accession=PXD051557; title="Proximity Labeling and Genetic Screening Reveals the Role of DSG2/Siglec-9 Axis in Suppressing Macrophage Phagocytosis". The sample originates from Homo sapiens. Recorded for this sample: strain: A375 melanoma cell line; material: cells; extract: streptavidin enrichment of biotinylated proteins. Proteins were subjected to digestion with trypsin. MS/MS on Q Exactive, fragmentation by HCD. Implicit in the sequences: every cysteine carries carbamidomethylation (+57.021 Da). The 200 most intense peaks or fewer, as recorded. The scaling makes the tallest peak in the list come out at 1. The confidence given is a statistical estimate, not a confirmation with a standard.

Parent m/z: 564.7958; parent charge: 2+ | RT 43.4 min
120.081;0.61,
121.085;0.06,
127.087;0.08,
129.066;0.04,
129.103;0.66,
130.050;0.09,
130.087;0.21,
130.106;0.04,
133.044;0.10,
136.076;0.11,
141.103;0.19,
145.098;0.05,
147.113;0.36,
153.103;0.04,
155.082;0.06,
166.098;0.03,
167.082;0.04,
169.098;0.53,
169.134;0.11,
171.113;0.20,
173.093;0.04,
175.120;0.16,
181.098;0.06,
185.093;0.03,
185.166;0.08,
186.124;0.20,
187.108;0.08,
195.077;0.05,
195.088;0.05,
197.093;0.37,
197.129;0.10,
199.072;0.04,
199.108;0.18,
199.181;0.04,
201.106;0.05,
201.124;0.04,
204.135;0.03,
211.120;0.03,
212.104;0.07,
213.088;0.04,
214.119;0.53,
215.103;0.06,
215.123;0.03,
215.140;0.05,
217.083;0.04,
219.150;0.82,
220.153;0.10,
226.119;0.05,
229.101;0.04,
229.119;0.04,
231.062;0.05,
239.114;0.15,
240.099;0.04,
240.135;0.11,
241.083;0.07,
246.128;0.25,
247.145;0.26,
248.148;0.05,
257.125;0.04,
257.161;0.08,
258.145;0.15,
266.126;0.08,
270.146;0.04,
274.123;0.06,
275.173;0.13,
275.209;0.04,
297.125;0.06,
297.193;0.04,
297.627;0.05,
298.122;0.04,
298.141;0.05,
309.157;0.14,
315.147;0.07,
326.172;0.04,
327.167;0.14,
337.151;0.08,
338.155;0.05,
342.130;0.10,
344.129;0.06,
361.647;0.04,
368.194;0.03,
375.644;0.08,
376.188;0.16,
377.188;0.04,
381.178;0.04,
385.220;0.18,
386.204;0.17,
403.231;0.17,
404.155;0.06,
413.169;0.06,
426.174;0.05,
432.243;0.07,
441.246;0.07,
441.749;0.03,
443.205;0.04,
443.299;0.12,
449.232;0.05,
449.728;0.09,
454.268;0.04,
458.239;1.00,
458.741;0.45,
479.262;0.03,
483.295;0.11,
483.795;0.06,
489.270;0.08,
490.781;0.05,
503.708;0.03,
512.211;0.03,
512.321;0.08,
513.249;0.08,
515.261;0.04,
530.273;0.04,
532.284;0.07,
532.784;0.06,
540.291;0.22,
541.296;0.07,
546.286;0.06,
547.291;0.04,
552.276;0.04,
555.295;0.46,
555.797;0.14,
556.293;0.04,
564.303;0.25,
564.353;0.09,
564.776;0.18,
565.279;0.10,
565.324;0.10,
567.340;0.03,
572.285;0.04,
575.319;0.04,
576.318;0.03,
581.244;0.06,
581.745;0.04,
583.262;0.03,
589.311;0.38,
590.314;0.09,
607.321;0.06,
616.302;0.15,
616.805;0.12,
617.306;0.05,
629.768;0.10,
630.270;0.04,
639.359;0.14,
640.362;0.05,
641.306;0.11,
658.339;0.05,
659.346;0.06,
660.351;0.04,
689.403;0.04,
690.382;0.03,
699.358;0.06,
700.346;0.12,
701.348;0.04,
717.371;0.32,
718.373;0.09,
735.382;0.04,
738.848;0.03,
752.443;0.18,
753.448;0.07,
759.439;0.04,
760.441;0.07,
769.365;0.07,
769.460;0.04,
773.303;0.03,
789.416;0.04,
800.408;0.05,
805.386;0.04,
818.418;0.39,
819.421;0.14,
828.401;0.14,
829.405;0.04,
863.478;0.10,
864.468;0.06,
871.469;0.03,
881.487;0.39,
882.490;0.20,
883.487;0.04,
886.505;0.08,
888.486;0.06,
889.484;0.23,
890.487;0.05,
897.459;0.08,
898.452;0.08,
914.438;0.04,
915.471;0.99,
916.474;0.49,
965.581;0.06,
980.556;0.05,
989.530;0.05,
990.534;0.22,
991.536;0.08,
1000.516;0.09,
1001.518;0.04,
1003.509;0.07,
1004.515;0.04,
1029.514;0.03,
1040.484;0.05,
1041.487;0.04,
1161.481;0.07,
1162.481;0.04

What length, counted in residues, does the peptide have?
Residues: 9.

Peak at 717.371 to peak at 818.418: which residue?
The gap comes to 101.047. The residue that fits is threonine (T), residue mass 101.048.

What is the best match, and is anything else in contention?
VNPTQWQQK
Confidence: 0.99
Lower-ranked matches: none

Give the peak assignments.
y7²⁺ at 458.239; y7 at 915.471; y1-H2O at 129.103; b2 at 214.119; y7+i at 916.474; y7²⁺+i at 458.741; y6 at 818.418; y4 at 589.311; b2-NH3 at 197.093; y1 at 147.113; y5 at 717.371; y1-NH3 at 130.087; a2 at 186.124; y3-H2O at 385.220; y3-NH3 at 386.204; y3 at 403.231; y2-NH3 at 258.145; internal-PTQ at 327.167; y6+i at 819.421; internal-PTQ-H2O at 309.157; y2 at 275.173; y5-NH3 at 700.346; internal-PTQWQ at 641.306; y5+i at 718.373; y7-NH3²⁺ at 449.728; y4+i at 590.314; y7-H2O at 897.459; internal-PTQW at 513.249; y2-H2O at 257.161; internal-PTQWQQ at 769.365; y7-H2O²⁺ at 449.232; y6-H2O at 800.408; y8²⁺ at 515.261; internal-QWQ at 443.205; y1-H2O+i at 130.106; y5-NH3+i at 701.348; y4-NH3 at 572.285; y8 at 1029.514; b2+i at 215.123

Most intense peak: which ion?
Assignment for m/z 458.239: y7²⁺, i.e. the last 7 residues (PTQWQQK), charge 2+.

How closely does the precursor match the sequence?
The deviation from the calculated m/z of 564.7935 is +4.2 ppm.

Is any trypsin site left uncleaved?
Count: 0.

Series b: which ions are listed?
b2.